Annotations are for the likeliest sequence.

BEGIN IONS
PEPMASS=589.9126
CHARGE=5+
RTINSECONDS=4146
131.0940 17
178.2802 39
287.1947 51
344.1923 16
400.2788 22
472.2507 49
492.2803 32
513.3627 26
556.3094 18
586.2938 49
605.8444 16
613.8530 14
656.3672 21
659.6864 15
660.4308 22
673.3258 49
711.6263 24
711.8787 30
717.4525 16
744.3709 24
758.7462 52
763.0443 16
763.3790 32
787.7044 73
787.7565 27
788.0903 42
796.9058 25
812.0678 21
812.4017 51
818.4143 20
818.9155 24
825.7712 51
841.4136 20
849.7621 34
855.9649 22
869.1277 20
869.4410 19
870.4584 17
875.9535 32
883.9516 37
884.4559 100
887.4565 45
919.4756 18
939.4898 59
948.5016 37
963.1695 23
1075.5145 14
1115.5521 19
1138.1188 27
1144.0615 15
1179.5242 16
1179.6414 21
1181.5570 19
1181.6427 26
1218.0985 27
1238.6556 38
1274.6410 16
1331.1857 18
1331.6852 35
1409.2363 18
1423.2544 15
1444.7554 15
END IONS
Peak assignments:
131.0940 → z1 +K
287.1947 → z2 +R
400.2788 → z3 +L
513.3627 → z4 +L
660.4308 → z5 +F
717.4525 → z6 +G
492.2803 → z8++ +HE
556.3094 → z9++ +Q
605.8444 → z10++ +V
656.3672 → z11++ +T
758.7462 → z21+++
787.7565 → z22+++ +S
825.7712 → z24+++ +GG
344.1923 → c4
472.2507 → c5 +Q
586.2938 → c7 +GG
673.3258 → c8 +S
841.4136 → c10 +AP
818.4143 → c18++
1115.5521 → c23++
1144.0615 → c24++ +G
763.0443 → c24+++
812.0678 → c25+++ +F
849.7621 → c26+++ +L
887.4565 → c27+++ +L
939.4898 → c28+++ +R
763.3790 → c24+++ iso1
788.0903 → z22+++ iso1
812.4017 → c25+++ iso1
818.9155 → c18++ iso1
Match: SAPAQGGSAPAPPPPPTHTVQHEGFLLRK 0.99
Elemental formula: C132H205N39O38 | Backbone bonds with an ion: 15 of 28 | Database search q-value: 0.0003 | Protein: Spectrin beta chain (Sptbn4, Q8VIE5) | Residues: 2397-2425 | Taxon: Mus musculus | Observed mass: 2944.527 Da | Order not shown by the fragments: S1-A4, A9-P10, A11-H18, H22-E23

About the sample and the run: Derived from Mus musculus. The sample: material: hippocampal synaptosomes; treatment: DSSO cross-linking. The digest was prepared with trypsin. MS/MS on LTQ Orbitrap, fragmentation by ETD.